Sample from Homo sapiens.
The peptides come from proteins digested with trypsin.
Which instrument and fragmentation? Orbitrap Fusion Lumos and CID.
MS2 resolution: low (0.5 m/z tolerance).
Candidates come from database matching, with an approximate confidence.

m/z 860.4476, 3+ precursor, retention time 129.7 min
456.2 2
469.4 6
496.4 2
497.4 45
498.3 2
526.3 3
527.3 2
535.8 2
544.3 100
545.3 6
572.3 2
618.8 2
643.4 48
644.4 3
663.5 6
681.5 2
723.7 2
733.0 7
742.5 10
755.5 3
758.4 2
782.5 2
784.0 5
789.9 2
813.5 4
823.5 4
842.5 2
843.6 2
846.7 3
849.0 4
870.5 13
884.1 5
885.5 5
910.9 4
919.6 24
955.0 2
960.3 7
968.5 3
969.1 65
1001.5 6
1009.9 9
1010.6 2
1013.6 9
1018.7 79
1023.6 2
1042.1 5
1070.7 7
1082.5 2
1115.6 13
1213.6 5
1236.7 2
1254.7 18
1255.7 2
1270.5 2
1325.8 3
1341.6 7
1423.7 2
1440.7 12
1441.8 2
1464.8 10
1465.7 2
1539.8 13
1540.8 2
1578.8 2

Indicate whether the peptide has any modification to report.
Yes. Modification list: a TMT 6/10/11-plex tag on the N-terminus and oxidation on M7.

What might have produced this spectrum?
(tmt)-GPIPSGM(ox)QGPSPINMGAVVPQGSR [near certain]

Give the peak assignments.
544.3 -> y5, 643.4 -> y6, 742.5 -> y7, 813.5 -> y8, 870.5 -> y9, 1001.5 -> y10, 1115.6 -> y11, 1325.8 -> y13, 755.5 -> y15²⁺, 784.0 -> y16²⁺, 1042.1 -> y21²⁺, 497.4 -> b3, 681.5 -> b5, 885.5 -> b7, 1013.6 -> b8, 1070.7 -> b9, 1254.7 -> b11, 1464.8 -> b13, 733.0 -> b13²⁺, 1578.8 -> b14, 884.1 -> b16²⁺, 919.6 -> b17²⁺, 969.1 -> b18²⁺, 1018.7 -> b19²⁺, 526.3 -> y5-H2O, 846.7 -> b15-H2O²⁺, 1009.9 -> b19-H2O²⁺, 469.4 -> a3, 498.3 -> b3+i, 545.3 -> y5+i, 644.4 -> y6+i, 1255.7 -> b11+i, 1465.7 -> b13+i